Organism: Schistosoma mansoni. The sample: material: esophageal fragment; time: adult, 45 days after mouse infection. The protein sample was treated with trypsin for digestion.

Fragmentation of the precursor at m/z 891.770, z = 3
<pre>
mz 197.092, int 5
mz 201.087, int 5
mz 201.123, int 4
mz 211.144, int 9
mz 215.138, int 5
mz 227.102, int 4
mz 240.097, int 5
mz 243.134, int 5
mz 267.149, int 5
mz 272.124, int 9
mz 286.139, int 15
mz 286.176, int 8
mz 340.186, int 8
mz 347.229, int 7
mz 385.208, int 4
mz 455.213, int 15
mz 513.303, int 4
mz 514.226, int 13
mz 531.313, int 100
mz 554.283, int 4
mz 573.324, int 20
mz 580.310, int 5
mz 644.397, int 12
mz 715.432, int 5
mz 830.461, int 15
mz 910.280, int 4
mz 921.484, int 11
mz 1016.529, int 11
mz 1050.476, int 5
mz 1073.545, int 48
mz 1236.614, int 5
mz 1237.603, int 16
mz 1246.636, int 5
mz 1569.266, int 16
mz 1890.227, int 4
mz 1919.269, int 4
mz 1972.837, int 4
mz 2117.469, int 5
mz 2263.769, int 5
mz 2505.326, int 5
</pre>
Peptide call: AEANQPLEDVLEQYGGEDALPSSIK 90%
Intensity explained: 67%
Bonds covered: 11 of 24
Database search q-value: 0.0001
Protein match: protein-serine/threonine phosphatase (A0A3Q0KSI8)
Species: Schistosoma mansoni
Observed mass: 2672.288 Da
Assignments:
531.313: y5+
1073.545: y11+
455.213: PLED internal
830.461: y8+
514.226: b5+
644.397: y6+
1016.529: y10+
211.144: PL internal
272.124: b3+
340.186: PLE internal
347.229: y3+
243.134: LE internal
1050.476: b10-NH3+
201.087: b2+
215.138: LE-CO internal
715.432: y7+
1236.614: y12+
554.283: PLEDV internal
513.303: y5-H2O+
201.123: SI internal
385.208: LPSS internal